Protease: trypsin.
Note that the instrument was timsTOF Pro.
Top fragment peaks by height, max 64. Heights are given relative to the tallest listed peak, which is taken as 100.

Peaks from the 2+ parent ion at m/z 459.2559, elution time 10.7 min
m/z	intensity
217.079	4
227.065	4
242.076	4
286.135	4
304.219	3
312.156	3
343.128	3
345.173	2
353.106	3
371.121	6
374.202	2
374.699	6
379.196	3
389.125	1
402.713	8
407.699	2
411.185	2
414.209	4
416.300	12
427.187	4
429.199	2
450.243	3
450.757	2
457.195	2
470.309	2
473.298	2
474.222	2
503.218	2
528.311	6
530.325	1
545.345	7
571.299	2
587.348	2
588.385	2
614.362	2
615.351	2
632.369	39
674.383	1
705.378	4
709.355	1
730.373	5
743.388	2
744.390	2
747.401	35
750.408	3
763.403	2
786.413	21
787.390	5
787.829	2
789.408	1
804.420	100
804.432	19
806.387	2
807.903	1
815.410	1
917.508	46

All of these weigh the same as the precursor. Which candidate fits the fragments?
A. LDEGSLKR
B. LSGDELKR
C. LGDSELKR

Which one? C, LGDSELKR.

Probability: 0.99
Annotated peaks: 416.300 y3 +LKR; 545.345 y4 +E; 632.369 y5 +S; 747.401 y6 +D; 374.202 y6++; 804.420 y7 +G; 402.713 y7++; 286.135 b3 +LGD; 743.388 b7; 528.311 y4-NH3; 614.362 y5-H2O; 615.351 y5-NH3; 730.373 y6-NH3; 786.413 y7-H2O; 787.390 y7-NH3; 450.243 parent-H2O++; 917.508 parent; 217.079 int SE